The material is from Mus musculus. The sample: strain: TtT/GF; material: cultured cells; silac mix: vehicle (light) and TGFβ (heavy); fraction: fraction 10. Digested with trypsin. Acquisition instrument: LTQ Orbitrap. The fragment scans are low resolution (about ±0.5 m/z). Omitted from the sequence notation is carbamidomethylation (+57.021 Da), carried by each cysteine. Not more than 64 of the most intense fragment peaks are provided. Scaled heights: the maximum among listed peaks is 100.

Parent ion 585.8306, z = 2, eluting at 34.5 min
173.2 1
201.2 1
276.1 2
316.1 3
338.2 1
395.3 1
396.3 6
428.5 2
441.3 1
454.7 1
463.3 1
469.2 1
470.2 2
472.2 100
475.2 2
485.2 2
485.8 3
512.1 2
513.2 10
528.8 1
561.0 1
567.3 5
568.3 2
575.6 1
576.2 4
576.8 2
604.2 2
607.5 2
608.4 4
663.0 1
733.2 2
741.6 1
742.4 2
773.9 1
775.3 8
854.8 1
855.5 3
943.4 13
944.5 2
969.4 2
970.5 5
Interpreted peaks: b8-H2O^2 = 472.2 | b8-H2O = 943.4 | b7 = 775.3 | y3 = 396.3 | y8 = 970.5 | y5 = 608.4 | y7 = 855.5 | y8^2 = 485.8 | b3 = 316.1 | y7^2 = 428.5 | p-H2O^2 = 576.8 | y6 = 742.4
Putative peptide: TVDLK(+6.02)PDWGK(+6.02)
Probability correct: 99%
PTMs: a heavy SILAC label on K5 and a heavy SILAC label on K10; Chemical formula: C41[13C]12H83N13O16; Calculated mass: 1169.6483 Da; Precursor mass error: -1.4 ppm; Bonds covered: 5 of 9; From protein: Stress-induced-phosphoprotein 1 (Stip1, Q60864); Residues: 64-73; Order not fixed by the main ion series: T1-V2, P6-D7, W8-K10